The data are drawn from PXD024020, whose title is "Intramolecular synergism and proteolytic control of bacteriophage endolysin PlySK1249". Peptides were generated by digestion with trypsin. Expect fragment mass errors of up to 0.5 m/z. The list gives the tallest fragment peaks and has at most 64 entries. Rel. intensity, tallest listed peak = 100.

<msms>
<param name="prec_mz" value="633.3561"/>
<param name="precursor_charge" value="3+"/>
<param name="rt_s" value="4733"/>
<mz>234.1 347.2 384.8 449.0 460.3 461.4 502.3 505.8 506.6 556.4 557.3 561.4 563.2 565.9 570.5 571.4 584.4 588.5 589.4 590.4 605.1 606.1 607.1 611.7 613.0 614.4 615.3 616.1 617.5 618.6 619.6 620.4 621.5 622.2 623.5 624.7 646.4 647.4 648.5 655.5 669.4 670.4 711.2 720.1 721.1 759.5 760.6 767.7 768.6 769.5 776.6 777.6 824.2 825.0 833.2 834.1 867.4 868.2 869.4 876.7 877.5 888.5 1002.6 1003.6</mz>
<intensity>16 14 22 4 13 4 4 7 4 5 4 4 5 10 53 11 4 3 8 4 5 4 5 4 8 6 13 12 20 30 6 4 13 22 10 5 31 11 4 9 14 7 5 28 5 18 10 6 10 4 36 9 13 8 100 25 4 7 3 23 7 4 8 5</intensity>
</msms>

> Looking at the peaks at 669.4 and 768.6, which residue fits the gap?
Taking the difference yields 99.2, in agreement with valine (V), residue mass 99.1.

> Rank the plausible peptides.
HFSIAIVQNELGEILSK (highly likely)

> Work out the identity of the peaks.
833.2 -> b15 2+, 570.5 -> b10 2+, 776.6 -> b14 2+, 646.4 -> y6, 720.1 -> b13 2+, 876.7 -> b16 2+, 384.8 -> b7 2+, 759.5 -> y7, 234.1 -> y2, 669.4 -> b6, 347.2 -> y3, 460.3 -> y4, 615.3 -> y11 2+, 647.4 -> y6 isotope, 768.6 -> b7, 565.9 -> y10 2+, 760.6 -> y7 isotope, 655.5 -> b12 2+, 589.4 -> y5, 1002.6 -> y9, 505.8 -> b9 2+, 670.4 -> b6 isotope, 556.4 -> b5, 1003.6 -> y9 isotope, 888.5 -> y8, 449.0 -> b8 2+, 461.4 -> y4 isotope, 769.5 -> b7 isotope, 590.4 -> y5 isotope